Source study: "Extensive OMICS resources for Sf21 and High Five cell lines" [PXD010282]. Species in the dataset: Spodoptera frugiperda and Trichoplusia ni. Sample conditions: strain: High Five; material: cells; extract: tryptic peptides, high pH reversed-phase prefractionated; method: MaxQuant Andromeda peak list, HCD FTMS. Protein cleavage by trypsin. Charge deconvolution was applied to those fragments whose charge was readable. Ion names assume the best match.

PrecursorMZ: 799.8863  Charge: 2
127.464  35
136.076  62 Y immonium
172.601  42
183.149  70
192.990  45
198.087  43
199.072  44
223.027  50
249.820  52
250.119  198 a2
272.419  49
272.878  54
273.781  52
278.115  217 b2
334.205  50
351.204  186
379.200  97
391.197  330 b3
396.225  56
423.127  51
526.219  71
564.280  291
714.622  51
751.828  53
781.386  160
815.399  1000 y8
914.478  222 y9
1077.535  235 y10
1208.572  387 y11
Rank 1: NYIMYVPEGAASQR
Certainty: 90%
Other candidates: none found
Chemical formula: C70H107N19O22S | Theoretical neutral mass: 1597.7559 Da | Mass error: +1.4 ppm | Backbone bonds with an ion: 5 of 13 | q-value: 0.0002 | Residues whose order the peaks leave open: N1-Y2, P7-R14